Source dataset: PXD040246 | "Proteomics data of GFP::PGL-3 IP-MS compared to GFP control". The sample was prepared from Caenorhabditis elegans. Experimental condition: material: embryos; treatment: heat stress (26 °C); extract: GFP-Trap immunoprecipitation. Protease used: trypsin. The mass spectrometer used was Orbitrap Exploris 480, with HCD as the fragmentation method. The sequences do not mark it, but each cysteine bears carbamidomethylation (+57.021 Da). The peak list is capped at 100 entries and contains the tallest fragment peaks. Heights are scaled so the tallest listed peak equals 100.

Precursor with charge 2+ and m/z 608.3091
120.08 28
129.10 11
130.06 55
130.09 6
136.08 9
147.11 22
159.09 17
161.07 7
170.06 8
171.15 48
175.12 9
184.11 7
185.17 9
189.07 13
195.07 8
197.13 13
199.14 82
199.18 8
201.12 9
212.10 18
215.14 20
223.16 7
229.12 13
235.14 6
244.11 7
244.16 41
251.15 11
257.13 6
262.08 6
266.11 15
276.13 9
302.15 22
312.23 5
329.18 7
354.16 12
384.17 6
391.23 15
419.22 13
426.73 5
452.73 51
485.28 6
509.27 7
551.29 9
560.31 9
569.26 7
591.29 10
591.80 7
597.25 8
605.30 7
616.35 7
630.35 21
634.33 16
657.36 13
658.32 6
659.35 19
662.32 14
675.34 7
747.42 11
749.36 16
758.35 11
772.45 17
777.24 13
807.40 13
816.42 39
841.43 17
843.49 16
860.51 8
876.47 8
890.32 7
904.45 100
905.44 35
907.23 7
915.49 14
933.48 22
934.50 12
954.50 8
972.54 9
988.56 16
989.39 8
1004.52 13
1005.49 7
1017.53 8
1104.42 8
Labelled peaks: y1 at 147.11, y2 at 244.16, y3 at 391.23, y5 at 634.33, y6 at 747.42, y7 at 876.47, y8 at 933.48, y9 at 1004.52, y10 2+ at 551.29, b2 at 212.10, y1-H2O at 129.10, y1-NH3 at 130.09, b2-NH3 at 195.07, b3-NH3 at 266.11, a2 at 184.11, imm F at 120.08, imm W at 159.09
Putative peptide: NPAGEIGWFPK, 0.99
Calculated monoisotopic mass: 1214.6084 Da
Precursor error: -3.9 ppm
Explained intensity: 21%
Cleavages seen: 9 of 10
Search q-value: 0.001
Protein's organism: Caenorhabditis elegans
Precursor neutral mass: 1214.604 Da
Order taken from the database: G7-W8